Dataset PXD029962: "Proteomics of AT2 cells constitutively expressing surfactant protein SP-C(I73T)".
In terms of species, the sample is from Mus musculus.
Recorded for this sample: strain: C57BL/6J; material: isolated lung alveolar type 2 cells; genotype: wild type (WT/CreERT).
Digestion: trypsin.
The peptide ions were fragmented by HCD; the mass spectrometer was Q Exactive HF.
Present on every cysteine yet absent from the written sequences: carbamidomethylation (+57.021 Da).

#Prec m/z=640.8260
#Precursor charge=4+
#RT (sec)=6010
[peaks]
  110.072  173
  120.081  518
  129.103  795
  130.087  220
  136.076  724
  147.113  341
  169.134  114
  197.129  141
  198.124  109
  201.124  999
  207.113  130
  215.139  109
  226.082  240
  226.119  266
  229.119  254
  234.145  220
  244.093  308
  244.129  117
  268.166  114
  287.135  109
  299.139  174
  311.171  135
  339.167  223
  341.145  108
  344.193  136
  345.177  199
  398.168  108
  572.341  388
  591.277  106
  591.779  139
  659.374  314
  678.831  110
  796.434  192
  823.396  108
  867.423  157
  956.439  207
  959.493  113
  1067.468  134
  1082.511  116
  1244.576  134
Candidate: ENLLDKFGSVTPDGQYHSPIQSK (fairly high)
Modified residues: none; Precursor mass error: +5.6 ppm; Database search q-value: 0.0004; Protein match: Acyl-coenzyme A oxidase-like protein (Acoxl, Q9DBS4); Measured neutral mass: 2559.275 Da; Order not shown by the fragments: E1-N2, L3-T11, P12-Q15, P19-Q21
Labelled peaks: [(110.072, "immonium H"), (120.081, "immonium F"), (129.103, "y1-H2O"), (130.087, "y1-NH3"), (136.076, "immonium Y"), (147.113, "y1"), (201.124, "internal VT"), (226.082, "b2-H2O"), (229.119, "internal LD"), (234.145, "y2"), (244.093, "b2"), (244.129, "internal DK"), (339.167, "b3-H2O"), (344.193, "y3-H2O"), (345.177, "y3-NH3"), (398.168, "internal PDGQ"), (572.341, "y5"), (659.374, "y6"), (678.831, "y12^2"), (796.434, "y7"), (959.493, "y8")]